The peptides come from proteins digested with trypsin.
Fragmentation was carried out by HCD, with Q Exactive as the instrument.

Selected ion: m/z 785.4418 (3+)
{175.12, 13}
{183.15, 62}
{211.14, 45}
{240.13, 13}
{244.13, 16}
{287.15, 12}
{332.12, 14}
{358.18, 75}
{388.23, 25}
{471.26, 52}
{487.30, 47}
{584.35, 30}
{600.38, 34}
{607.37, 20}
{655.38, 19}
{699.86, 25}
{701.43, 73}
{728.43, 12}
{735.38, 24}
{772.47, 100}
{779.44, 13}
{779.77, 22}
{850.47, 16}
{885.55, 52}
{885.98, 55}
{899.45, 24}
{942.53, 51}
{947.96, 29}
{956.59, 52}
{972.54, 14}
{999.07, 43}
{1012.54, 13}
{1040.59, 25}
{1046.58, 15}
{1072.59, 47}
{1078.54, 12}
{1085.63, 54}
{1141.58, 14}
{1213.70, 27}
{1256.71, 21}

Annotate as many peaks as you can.
mz,ion
175.12,y1
183.15,a2
211.14,b2
358.18,b3
388.23,y3
471.26,b4
487.30,y4
584.35,b5
600.38,y5
607.37,y11^2
655.38,b6
699.86,b12^2
701.43,y6
728.43,y13^2
735.38,b13^2
772.47,y7
779.44,p-H2O^3
779.77,p-NH3^3
850.47,y15^2
885.55,y8
885.98,y16^2
899.45,b8
942.53,y17^2
956.59,y9
999.07,y18^2
1012.54,b9
1040.59,y19-CH4SO^2
1072.59,y19^2
1085.63,y10
1141.58,b10

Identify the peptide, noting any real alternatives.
{"PLM(ox)IIAEDIEKEALATLVVNR": 0.99}

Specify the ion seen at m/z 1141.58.
The ion b10 gives the peak at m/z 1141.58; it corresponds to the first 10 residues (PLMIIAEDIE), charge 1+.

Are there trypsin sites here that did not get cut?
Missed cleavage count: 1; located after K11.

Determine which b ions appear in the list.
b2, b3, b4, b5, b6, b8, b9, b10, b12 and b13.

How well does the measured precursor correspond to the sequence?
+4.6 ppm, based on a calculated m/z of 785.4382.